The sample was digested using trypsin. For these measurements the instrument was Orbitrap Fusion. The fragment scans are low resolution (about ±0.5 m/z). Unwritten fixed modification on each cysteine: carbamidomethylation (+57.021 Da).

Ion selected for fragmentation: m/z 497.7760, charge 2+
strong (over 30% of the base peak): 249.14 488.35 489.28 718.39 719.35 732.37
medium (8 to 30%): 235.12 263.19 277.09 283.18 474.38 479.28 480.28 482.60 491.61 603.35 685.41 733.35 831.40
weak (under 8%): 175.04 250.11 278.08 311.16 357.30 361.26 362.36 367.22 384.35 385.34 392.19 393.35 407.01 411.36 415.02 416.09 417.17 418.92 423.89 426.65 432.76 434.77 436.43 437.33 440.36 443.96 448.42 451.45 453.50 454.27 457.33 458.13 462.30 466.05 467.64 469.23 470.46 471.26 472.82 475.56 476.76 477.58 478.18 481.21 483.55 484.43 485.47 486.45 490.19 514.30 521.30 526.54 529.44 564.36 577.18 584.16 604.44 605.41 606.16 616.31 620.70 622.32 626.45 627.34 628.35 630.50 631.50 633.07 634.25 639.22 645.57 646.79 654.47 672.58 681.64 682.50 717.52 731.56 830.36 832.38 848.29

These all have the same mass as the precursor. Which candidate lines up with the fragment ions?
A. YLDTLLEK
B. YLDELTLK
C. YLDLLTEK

Option: B; peptide: YLDELTLK.

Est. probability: 99%
Matched peaks:
* 249.14 = a2
* 277.09 = b2
* 361.26 = y3
* 392.19 = b3
* 393.35 = b3 M+1
* 457.33 = y4-NH3
* 474.38 = y4
* 488.35 = precursor-H2O²⁺
* 521.30 = b4
* 603.35 = y5
* 604.44 = y5 M+1
* 616.31 = b5-H2O
* 634.25 = b5
* 718.39 = y6
* 719.35 = y6 M+1
* 831.40 = y7